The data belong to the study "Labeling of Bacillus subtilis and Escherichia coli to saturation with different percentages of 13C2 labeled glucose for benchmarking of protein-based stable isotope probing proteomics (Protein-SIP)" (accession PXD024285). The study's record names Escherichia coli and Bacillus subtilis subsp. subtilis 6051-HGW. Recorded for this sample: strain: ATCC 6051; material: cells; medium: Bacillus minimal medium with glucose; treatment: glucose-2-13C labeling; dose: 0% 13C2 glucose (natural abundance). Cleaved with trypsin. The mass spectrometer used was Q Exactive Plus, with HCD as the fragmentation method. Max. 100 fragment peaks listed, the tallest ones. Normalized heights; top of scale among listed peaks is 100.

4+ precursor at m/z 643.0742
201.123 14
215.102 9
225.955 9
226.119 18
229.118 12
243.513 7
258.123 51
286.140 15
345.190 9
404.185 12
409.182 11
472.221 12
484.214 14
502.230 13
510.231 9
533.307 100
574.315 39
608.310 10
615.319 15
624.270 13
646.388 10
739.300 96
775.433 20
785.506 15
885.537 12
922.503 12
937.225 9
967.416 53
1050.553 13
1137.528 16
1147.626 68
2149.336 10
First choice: HGVDTNDIDVAWVPGAFEIPFAAK [95%] / HGVESNDIDVAWVPGAFEIPFAAK [5%]
Calculated mass: 2568.2649 Da
Precursor mass error: +1.1 ppm
Explained intensity: 85%
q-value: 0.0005
Protein match: 6,7-dimethyl-8-ribityllumazine synthase (ribH, P11998)
Residues: 41-64
Protein's organism: Bacillus subtilis
Ion assignments, taking the likeliest candidate: 201.123 -> y2-NH3; 215.102 -> internal VD; 226.119 -> internal PGA; 229.118 -> internal DI; 258.123 -> internal AW; 286.140 -> internal DVA; 409.182 -> b4; 472.221 -> internal DVAW; 484.214 -> b9++; 502.230 -> internal PGAFE; 510.231 -> b5; 533.307 -> y5; 574.315 -> y11++; 624.270 -> b6; 646.388 -> y6; 739.300 -> b7; 775.433 -> y7; 922.503 -> y8; 967.416 -> b9; 1050.553 -> y10; 1137.528 -> b11; 1147.626 -> y11